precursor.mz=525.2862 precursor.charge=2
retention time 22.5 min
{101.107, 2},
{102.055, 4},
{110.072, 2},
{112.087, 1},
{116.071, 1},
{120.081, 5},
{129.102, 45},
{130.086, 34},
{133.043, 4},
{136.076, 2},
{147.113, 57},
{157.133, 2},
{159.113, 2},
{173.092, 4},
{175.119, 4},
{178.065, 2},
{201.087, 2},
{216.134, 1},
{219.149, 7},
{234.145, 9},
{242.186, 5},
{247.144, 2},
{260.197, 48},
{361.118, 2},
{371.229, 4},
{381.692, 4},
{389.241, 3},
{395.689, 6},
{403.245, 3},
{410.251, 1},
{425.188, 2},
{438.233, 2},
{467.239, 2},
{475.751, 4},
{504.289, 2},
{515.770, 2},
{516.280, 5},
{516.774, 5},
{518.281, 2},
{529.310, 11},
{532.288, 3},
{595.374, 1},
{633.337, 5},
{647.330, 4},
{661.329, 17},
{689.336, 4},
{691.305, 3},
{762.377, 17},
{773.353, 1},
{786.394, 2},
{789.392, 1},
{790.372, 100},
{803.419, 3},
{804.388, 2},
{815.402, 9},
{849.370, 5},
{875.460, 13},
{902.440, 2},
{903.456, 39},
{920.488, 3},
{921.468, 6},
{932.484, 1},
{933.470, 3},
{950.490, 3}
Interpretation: VFREEELK
Confidence: 99%
PTMs: none | Chemical formula: C47H76N12O15 | Theoretical neutral mass: 1048.5553 Da | Share of listed intensity explained: 83% | Bonds covered: 7 of 7 | Source protein: pyruvate carboxylase (BN1205_032410, V4YQK1) | Protein's organism: Toxoplasma gondii | Precursor neutral mass: 1048.558 Da | Order not fixed by the main ion series: none
Matched peaks:
| m/z | ion |
|---|---|
| 790.372 | b6 |
| 147.113 | y1 |
| 260.197 | y2 |
| 129.102 | y1-H2O |
| 903.456 | b7 |
| 130.086 | y1-NH3 |
| 762.377 | a6 |
| 661.329 | b5 |
| 875.460 | a7 |
| 219.149 | a2 |
| 395.689 | b6++ |
| 516.774 | parent-NH3++ |
| 120.081 | F immonium |
| 633.337 | a5 |
| 242.186 | y2-H2O |
| 516.280 | parent-H2O++ |
| 475.751 | y7++ |
| 371.229 | y3-H2O |
| 102.055 | E immonium |
| 647.330 | y5 |
| 803.419 | y6 |
| 950.490 | y7 |
| 532.288 | b4 |
| 403.245 | b3 |
| 389.241 | y3 |
| 933.470 | y7-NH3 |
| 518.281 | y4 |
| 247.144 | b2 |
| 786.394 | y6-NH3 |
| 467.239 | y7-NH3++ |
| 101.107 | K immonium |
| 504.289 | a4 |
| 773.353 | b6-NH3 |
| 932.484 | y7-H2O |
| 112.087 | R-NH3 immonium |

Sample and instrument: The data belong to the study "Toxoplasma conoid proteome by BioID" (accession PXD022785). Taxonomy: Toxoplasma gondii RH. The study sought to identify conoid-associated proteins in Toxoplasma gondii tachyzoites by proximity biotinylation (BioID). Three apical bait proteins (SAS6L, RNG2, MORN3) were fused to the biotin ligase BirA*, and streptavidin-enriched proteins were compared with those from the untagged parental line by label-free spectral counting. Conditions of this sample: strain: RH Δku80 TATi; material: tachyzoites; treatment: biotin; dose: 150 µM; time: 24 h; medium: ED1 medium in human foreskin fibroblasts; extract: streptavidin pulldown. The digestion used trypsin. Run on Q Exactive.